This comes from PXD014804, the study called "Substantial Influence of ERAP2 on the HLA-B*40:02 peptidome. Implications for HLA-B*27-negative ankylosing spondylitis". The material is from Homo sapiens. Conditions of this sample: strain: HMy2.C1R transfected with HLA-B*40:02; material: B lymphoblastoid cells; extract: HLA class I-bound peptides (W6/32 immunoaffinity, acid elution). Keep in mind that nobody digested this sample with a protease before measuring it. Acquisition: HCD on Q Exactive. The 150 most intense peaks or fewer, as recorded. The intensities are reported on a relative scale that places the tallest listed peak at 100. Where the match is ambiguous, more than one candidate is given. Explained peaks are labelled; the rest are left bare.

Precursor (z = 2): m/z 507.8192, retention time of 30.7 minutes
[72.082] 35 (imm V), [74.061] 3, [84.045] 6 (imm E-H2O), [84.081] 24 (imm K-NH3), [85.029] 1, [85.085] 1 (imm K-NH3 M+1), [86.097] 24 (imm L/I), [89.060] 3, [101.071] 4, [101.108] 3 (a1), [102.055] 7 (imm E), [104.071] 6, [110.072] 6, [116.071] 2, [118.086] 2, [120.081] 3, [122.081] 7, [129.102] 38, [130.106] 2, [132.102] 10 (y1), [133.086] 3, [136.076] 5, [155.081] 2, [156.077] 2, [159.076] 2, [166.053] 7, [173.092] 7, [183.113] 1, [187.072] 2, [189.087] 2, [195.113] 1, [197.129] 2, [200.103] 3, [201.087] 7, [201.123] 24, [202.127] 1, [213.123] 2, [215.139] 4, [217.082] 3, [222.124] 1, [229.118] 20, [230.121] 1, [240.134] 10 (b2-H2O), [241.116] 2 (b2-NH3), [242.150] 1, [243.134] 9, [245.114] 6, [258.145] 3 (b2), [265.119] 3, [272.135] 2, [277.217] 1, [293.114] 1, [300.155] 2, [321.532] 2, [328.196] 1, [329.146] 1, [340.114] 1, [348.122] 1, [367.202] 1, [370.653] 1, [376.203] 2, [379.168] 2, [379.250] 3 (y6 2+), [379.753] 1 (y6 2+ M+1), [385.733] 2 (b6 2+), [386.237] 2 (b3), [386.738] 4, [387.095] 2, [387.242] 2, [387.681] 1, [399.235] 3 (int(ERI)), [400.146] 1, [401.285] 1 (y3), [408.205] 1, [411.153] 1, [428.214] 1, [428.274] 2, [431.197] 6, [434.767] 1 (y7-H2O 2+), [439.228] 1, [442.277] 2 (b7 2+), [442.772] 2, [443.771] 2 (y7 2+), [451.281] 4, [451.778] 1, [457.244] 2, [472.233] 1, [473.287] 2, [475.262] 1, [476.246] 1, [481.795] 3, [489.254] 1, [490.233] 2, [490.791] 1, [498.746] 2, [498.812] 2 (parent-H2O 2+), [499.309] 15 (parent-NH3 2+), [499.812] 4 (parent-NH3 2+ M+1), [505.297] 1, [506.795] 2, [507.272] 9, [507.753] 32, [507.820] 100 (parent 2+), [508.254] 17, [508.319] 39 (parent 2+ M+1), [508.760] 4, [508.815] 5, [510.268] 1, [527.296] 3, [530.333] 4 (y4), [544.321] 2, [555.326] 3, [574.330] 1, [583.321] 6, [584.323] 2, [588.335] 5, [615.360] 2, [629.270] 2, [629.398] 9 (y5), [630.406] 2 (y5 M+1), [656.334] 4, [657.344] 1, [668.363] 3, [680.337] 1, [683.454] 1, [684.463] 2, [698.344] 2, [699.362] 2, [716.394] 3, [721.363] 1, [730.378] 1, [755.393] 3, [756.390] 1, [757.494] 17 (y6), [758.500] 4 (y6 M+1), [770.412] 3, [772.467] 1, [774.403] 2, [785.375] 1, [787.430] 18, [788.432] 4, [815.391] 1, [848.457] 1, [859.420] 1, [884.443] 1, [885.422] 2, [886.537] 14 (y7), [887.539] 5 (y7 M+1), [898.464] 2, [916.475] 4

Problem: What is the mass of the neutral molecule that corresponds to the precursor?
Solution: 1013.624 Da, found by subtracting 1.00728 from the m/z and multiplying the difference by 2.

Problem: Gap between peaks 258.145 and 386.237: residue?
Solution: Observed 128.092, residue mass 128.095, matched to lysine (K).

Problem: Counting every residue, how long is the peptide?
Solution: It contains 8 residues.

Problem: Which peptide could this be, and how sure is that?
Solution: {"KEKVERIL": 0.99}